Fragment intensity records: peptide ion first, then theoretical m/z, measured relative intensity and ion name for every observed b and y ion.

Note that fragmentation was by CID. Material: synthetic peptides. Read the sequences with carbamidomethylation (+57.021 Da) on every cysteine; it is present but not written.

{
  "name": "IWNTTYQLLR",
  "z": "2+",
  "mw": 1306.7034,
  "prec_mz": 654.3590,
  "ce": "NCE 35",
  "x": [288.2030, 300.1707, 346.7081, 397.2320, 401.2871, 414.2136, 447.7558, 504.7773, 515.2612, 529.3456, 616.3090, 692.4090, 779.3723, 793.4567, 894.5043, 907.4308, 1008.5472, 1020.5149, 1133.5990, 1194.6266],
  "I": [98, 318, 1, 2, 120, 108, 4, 20, 85, 195, 111, 429, 58, 261, 290, 50, 1000, 66, 122, 35],
  "annotation": ["y2", "b2", "y5^2", "y6^2", "y3", "b3", "y7^2", "y8^2", "b4", "y4", "b5", "y5", "b6", "y6", "y7", "b7", "y8", "b8", "b9", "y9"]
}

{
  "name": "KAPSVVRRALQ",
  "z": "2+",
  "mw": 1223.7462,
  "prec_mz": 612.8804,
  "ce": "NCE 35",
  "x": [200.1394, 242.1499, 260.1605, 291.6841, 297.1921, 322.2036, 331.1976, 384.2242, 421.2720, 447.7852, 483.2926, 483.3038, 487.2987, 513.3143, 539.8458, 548.8329, 582.3610, 643.3998, 738.4621, 742.4683, 841.5366, 894.5632, 928.5687, 965.6003, 1025.6215, 1078.6843, 1096.6586],
  "I": [30, 14, 14, 1, 5, 3, 4, 11, 18, 49, 151, 151, 78, 499, 1000, 896, 133, 16, 39, 9, 10, 20, 12, 37, 64, 714, 22],
  "annotation": ["b2", "b5^2", "y2", "b6^2", "b3", "y5^2", "y3", "b4", "y7^2", "b8^2", "b5", "b9^2", "y4", "y9^2", "b10^2", "y10^2", "b6", "y5", "b7", "y6", "y7", "b8", "y8", "b9", "y9", "b10", "y10"]
}

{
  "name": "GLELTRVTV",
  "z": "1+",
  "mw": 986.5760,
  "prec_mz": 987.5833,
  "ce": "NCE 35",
  "x": [300.1554, 318.2024, 413.2395, 474.3035, 514.2871, 575.3511, 670.3882, 688.4352, 769.4567, 817.4778, 870.5043, 930.5618],
  "I": [26, 5, 58, 68, 108, 57, 712, 1000, 225, 52, 270, 25],
  "annotation": ["b3", "y3", "b4", "y4", "b5", "y5", "b6", "y6", "b7", "y7", "b8", "y8"]
}